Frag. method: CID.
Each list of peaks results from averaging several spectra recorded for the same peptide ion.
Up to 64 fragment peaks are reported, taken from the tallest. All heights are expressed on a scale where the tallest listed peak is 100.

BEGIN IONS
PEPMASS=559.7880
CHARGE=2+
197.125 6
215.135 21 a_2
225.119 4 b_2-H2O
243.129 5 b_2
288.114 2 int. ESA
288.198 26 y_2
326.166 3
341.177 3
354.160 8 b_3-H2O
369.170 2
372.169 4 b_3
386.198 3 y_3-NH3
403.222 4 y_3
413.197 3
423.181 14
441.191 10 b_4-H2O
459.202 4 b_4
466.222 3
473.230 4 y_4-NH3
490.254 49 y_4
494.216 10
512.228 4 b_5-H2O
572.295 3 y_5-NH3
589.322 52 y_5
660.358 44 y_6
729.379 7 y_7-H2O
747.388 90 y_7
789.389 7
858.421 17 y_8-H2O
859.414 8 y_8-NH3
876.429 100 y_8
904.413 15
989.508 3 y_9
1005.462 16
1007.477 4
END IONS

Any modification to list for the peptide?
No.

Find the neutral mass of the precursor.
1117.561 Da, i.e. (m/z − 1.00728) × 2.

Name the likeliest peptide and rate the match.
{"EIESAVSDLR": "99%"}

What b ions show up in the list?
b2, b3 and b4.

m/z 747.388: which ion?
m/z 747.388 represents y_7, namely the last 7 residues (SAVSDLR), charge 1+.

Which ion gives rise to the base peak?
At m/z 876.429: y_8, corresponding to the last 8 residues (ESAVSDLR), charge 1+.

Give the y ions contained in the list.
y2, y3, y4, y5, y6, y7, y8 and y9.